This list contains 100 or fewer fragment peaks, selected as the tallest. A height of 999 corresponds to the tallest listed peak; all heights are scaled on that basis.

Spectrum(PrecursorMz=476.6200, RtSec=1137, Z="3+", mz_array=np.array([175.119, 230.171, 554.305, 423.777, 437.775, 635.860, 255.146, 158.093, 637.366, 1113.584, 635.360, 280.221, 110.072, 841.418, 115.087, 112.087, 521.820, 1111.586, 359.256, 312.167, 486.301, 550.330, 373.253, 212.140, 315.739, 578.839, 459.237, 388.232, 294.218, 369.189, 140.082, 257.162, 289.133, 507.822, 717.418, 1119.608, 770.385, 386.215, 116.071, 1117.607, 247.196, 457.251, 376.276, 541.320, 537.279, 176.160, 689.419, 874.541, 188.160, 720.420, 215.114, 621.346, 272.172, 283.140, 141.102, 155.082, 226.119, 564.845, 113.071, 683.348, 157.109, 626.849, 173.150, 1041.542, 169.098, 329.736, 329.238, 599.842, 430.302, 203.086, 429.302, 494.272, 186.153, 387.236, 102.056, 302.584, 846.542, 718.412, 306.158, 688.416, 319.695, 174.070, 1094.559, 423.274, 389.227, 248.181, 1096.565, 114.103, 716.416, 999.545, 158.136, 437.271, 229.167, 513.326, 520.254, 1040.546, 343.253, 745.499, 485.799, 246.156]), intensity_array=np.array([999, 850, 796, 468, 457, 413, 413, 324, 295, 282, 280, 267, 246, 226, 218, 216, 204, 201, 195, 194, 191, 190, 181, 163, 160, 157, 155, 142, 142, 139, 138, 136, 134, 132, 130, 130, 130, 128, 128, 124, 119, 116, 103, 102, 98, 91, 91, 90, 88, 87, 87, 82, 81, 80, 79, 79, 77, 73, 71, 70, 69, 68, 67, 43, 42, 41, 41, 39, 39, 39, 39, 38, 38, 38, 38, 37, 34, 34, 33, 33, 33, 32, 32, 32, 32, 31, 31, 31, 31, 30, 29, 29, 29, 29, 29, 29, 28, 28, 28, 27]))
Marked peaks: 175.119 (y1), 230.171 (intact tag), 554.305 (y6), 437.775 (b4++), 255.146 (y2-NH3), 158.093 (y1-NH3), 841.418 (y9), 112.087 (imm R-NH3), 521.820 (b6++), 312.167 (y3-NH3), 486.301 (b5++), 550.330 (b7++), 373.253 (b3++), 578.839 (b8++), 294.218 (b1++), 369.189 (y4-NH3), 770.385 (y8), 386.215 (y4), 457.251 (y5), 541.320 (b7-H2O++), 537.279 (y6-NH3), 874.541 (b4), 272.172 (y2), 283.140 (int. PAGG), 141.102 (int. PA-CO), 155.082 (int. GP), 226.119 (int. PAG), 683.348 (y7), 157.109 (y1-H2O), 169.098 (int. PA), 329.736 (b2++), 102.056 (imm E), 846.542 (a4), 745.499 (b3)
First choice: [TMT6plex]-K[TMT6plex]ASEPAGGPR [99%]
Mods: a TMT 6/10/11-plex tag on the N-terminus and a TMT 6/10/11-plex tag on K1
Monoisotopic mass: 1426.8298 Da
Error: +5.8 ppm
Bond coverage: 9 of 9
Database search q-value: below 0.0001
Protein match: Ataxin-2-like protein (Atxn2l, Q7TQH0)
Protein's organism: Mus musculus
Neutral mass: 1426.838 Da

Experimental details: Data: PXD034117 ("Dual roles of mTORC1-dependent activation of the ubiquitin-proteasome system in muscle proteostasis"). The sample originates from Mus musculus. Experimental condition: material: skeletal muscle. Proteins were cut into peptides with trypsin. Analysis was carried out on Q Exactive HF.